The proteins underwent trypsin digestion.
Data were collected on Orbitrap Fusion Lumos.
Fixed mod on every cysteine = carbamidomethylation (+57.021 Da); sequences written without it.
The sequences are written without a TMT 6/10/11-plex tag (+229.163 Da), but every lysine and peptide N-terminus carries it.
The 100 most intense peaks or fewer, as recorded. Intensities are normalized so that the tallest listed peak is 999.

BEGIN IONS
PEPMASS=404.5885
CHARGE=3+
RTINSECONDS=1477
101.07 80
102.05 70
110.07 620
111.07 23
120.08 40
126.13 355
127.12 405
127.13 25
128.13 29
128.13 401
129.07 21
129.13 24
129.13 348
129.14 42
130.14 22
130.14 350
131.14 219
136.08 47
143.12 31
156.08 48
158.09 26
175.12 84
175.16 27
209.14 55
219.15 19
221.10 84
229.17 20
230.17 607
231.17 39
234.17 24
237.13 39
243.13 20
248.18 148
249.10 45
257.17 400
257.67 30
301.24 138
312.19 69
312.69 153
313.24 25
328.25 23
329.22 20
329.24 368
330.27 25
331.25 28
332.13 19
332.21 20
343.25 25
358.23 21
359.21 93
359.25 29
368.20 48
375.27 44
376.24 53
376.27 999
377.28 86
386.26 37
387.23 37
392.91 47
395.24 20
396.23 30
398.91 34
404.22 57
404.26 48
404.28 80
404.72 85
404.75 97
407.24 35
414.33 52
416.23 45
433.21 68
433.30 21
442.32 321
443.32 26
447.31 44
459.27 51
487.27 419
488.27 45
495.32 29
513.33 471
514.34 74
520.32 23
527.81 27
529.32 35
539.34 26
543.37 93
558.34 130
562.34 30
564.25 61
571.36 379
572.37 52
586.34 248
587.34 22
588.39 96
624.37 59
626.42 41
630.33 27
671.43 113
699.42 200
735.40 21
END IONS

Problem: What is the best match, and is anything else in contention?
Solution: VSPSVHK [high, 85%]

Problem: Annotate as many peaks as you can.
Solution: 110.07 (H immonium); 111.07 (H immonium isotope); 126.13 (reporter ion); 127.12 (reporter ion); 127.13 (reporter ion); 128.13 (reporter ion); 128.13 (reporter ion); 129.13 (reporter ion); 129.13 (reporter ion); 129.14 (reporter ion); 130.14 (reporter ion); 130.14 (reporter ion); 131.14 (reporter ion); 230.17 (tag ion); 231.17 (tag ion isotope); 257.17 (y2^2); 257.67 (y2^2 isotope); 301.24 (a1); 329.24 (b1); 359.25 (y1-17); 376.27 (y1); 377.28 (y1 isotope); 398.91 (prec-17^3); 495.32 (y2-18); 513.33 (y2); 514.34 (y2 isotope); 671.43 (a5); 699.42 (b5)

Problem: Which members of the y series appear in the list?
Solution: y1 and y2.

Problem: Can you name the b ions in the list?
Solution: b1 and b5.